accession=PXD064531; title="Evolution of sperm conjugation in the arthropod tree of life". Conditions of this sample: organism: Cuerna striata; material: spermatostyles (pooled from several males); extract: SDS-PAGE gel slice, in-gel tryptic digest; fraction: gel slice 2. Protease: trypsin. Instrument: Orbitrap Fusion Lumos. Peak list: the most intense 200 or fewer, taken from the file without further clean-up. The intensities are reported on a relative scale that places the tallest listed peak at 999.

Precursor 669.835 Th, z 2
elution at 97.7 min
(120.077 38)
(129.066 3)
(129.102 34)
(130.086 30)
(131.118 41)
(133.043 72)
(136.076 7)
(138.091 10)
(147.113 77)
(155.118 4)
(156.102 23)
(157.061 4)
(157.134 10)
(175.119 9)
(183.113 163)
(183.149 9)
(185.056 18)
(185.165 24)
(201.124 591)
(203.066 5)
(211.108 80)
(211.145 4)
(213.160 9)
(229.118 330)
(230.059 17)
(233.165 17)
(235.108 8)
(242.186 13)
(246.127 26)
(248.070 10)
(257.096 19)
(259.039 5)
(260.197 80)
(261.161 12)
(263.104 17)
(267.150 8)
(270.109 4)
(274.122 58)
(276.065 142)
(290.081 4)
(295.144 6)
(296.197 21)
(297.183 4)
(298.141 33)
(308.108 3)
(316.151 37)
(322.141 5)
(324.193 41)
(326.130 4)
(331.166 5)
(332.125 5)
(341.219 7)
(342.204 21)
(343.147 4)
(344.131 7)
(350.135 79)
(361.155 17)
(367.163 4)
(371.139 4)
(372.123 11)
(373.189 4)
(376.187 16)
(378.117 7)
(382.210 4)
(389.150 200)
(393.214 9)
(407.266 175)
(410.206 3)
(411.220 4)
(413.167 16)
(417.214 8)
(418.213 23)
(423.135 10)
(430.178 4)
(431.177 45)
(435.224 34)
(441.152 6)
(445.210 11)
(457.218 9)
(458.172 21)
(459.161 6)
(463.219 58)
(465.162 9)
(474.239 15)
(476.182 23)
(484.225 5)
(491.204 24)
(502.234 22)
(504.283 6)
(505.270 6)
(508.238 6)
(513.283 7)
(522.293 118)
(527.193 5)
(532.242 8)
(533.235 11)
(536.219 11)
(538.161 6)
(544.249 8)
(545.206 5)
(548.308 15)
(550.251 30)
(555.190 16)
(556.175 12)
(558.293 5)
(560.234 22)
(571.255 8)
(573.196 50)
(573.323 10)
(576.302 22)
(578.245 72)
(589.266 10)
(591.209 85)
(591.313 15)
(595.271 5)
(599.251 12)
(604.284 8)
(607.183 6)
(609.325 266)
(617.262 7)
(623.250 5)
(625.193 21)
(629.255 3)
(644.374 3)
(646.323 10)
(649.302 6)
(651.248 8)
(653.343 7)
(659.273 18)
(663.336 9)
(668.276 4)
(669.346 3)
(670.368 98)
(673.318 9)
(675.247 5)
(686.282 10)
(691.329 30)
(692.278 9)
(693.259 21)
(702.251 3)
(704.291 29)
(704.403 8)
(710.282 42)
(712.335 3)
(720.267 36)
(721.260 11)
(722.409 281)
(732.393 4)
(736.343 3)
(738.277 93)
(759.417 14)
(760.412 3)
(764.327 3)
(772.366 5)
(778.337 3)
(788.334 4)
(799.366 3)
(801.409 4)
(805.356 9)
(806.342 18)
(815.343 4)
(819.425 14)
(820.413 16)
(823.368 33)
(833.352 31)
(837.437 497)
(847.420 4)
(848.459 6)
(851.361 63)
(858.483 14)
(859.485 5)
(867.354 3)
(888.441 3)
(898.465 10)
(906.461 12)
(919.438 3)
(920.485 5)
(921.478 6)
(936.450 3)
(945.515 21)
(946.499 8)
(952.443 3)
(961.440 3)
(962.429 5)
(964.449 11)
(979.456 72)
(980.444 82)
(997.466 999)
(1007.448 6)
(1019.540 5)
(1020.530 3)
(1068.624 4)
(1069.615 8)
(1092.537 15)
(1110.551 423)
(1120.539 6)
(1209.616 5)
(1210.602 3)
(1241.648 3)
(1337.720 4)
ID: EVIC(+57.02)DLSDFLK
Estimated confidence: high, 99%
Modified residues: carbamidomethylation on C4
Theoretical neutral mass: 1337.6537 Da
Bonds covered: 10 of 10
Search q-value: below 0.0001
Source protein: Amine oxidase domain-containing protein (g.27989, A0A1B6H337)
Location: 442-452
Observed mass: 1337.655 Da
Order taken from the database: none
Annotation: 129.102 -> y1-H2O+, 130.086 -> y1-NH3+, 133.043 -> Imm-C(cam), 147.113 -> y1+, 185.056 -> SD-H2O internal, 185.165 -> VI-CO internal, 201.124 -> a2+, 203.066 -> SD internal, 211.108 -> b2-H2O+, 213.160 -> VI internal, 229.118 -> b2+, 233.165 -> FL-CO internal, 235.108 -> DF-CO internal, 242.186 -> y2-H2O+, 246.127 -> IC(+57.02)-CO internal, 248.070 -> C(+57.02)D-CO internal, 260.197 -> y2+, 261.161 -> FL internal, 263.104 -> DF internal, 274.122 -> IC(+57.02) internal, 276.065 -> C(+57.02)D internal, 298.141 -> DLS-H2O internal, 316.151 -> DLS internal, 324.193 -> b3-H2O+, 332.125 -> SDF-H2O internal, 342.204 -> b3+, 350.135 -> SDF internal, 373.189 -> VIC(+57.02) internal, 376.187 -> DFL internal, 389.150 -> IC(+57.02)D internal, 407.266 -> y3+, 431.177 -> DLSD internal, 463.219 -> LSDF internal, 474.239 -> a4+, 476.182 -> C(+57.02)DLS internal, 484.225 -> b4-H2O+, 502.234 -> b4+, 504.283 -> y4-H2O+, 505.270 -> y4-NH3+, 522.293 -> y4+, 589.266 -> a5+, 591.313 -> y5-H2O+, 599.251 -> b5-H2O+, 609.325 -> y5+, 617.262 -> b5+, 704.403 -> y6-H2O+, 712.335 -> b6-H2O+, 722.409 -> y6+, 799.366 -> b7-H2O+, 819.425 -> y7-H2O+, 820.413 -> y7-NH3+, 837.437 -> y7+, 979.456 -> y8-H2O+, 980.444 -> y8-NH3+, 997.466 -> y8+, 1092.537 -> y9-H2O+, 1110.551 -> y9+, 1209.616 -> y10+